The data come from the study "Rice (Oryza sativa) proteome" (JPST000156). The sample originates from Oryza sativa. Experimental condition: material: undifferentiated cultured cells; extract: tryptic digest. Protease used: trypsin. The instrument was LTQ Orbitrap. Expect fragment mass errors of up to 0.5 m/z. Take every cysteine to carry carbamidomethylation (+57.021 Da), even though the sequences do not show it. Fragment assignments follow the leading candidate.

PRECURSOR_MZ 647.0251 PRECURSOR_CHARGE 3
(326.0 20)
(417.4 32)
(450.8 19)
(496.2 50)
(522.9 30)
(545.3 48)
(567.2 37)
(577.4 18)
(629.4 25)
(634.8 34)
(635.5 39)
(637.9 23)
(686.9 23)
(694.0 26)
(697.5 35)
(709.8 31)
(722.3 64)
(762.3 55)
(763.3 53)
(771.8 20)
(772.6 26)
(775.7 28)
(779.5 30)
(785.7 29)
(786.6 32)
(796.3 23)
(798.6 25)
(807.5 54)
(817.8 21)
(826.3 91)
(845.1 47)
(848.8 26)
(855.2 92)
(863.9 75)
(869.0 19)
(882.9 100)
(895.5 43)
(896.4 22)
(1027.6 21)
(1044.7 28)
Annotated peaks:
m/z 417.4: y3
m/z 545.3: y4
m/z 786.6: y6
m/z 450.8: y7++
m/z 1044.7: y9
m/z 522.9: y9++
m/z 629.4: y11++
m/z 686.9: y12++
m/z 722.3: y13++
m/z 771.8: y14++
m/z 807.5: y15++
m/z 863.9: y16++
m/z 496.2: b5
m/z 567.2: b6
m/z 796.3: b8
m/z 895.5: b9
m/z 577.4: b12++
m/z 762.3: b15++
m/z 826.3: b16++
m/z 882.9: b17++
m/z 1027.6: y9-NH3
m/z 798.6: y15-H2O++
m/z 896.4: b9 isotope
Possible sequences:
1. VLIAVADNVGSNQLQEIR, confident, 99%
Modified residues: none | Precursor neutral mass: 1938.053 Da